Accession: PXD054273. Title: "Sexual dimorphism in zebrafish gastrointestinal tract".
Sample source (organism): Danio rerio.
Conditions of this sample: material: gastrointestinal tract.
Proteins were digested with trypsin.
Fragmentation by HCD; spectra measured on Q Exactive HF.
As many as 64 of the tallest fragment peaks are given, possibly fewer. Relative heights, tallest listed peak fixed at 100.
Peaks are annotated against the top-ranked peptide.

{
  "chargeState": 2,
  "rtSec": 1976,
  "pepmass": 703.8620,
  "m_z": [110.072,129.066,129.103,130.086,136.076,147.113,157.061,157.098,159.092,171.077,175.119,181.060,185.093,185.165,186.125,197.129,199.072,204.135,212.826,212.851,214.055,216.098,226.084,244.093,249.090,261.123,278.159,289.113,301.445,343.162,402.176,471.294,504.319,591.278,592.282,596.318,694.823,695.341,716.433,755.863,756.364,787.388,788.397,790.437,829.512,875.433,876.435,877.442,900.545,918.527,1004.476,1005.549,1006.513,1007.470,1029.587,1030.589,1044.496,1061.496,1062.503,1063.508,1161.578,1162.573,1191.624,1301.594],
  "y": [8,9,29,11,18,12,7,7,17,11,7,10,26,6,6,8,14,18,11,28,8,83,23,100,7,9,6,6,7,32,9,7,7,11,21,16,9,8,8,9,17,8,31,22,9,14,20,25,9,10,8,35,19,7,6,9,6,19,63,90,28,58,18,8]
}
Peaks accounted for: y1 = 147.113, y2 = 204.135, y5 = 471.294, y8 = 918.527, y9 = 1005.549, y10 = 1191.624, y10++ = 596.318, b2 = 216.098, b3 = 402.176, y1-H2O = 129.103, y1-NH3 = 130.086, y2-H2O = 186.125, b2-NH3 = 199.072, imm. Y = 136.076, imm. W = 159.092
Sequence: TNWSQYRPGIGK
Estimated probability: 0.99
Molecular formula: C63H95N19O18 | Intensity explained: 26% | Backbone bonds with an ion: 6 of 11 | Neutral mass: 1405.709 Da | Stretches of unproven order: T1-N2, Q5-R7, P8-I10